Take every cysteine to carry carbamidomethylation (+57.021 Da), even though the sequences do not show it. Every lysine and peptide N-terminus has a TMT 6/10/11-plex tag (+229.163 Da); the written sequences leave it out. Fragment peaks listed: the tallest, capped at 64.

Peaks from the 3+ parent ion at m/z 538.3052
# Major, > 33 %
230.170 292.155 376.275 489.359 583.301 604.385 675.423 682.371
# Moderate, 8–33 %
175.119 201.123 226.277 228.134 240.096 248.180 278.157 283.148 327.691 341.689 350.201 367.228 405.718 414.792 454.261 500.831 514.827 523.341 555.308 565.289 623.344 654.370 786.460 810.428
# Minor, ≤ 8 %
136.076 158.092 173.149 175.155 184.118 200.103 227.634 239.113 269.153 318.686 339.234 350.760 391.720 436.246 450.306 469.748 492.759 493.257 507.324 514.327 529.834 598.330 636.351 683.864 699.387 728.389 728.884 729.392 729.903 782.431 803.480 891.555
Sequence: HSEVQQAN[Deamidated]LK
Match confidence: 0.99
Modifications: deamidation on N8; Formula: C64[13C]8H119N17[15N]2O22; Calculated monoisotopic mass: 1611.8986 Da; Precursor mass error: -3.0 ppm; Explained intensity: 66%; Protein: Coatomer subunit beta' (COPB2, P35606); Location: 319-328; Measured neutral mass: 1611.894 Da; Residues whose order the peaks leave open: none
Fragment matches: 583.301 (b3), 489.359 (y2), 376.275 (y1), 230.170 (intact tag), 682.371 (b4), 604.385 (y3), 292.155 (b3(2+)), 675.423 (y4), 367.228 (b1), 810.428 (b5), 454.261 (b2), 405.718 (b5(2+)), 341.689 (b4(2+)), 283.148 (b3-18(2+)), 555.308 (a3), 786.460 (y5-17), 565.289 (b3-18), 228.134 (int(VQ)), 339.234 (a1), 227.634 (b2(2+)), 803.480 (y5), 469.748 (b6(2+)), 782.431 (a5), 184.118 (b1(2+)), 436.246 (b2-18), 200.103 (int(QA))

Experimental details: In terms of species, the sample is from Homo sapiens. The enzyme used for digestion was trypsin. Spectra were recorded on Orbitrap Fusion using HCD fragmentation.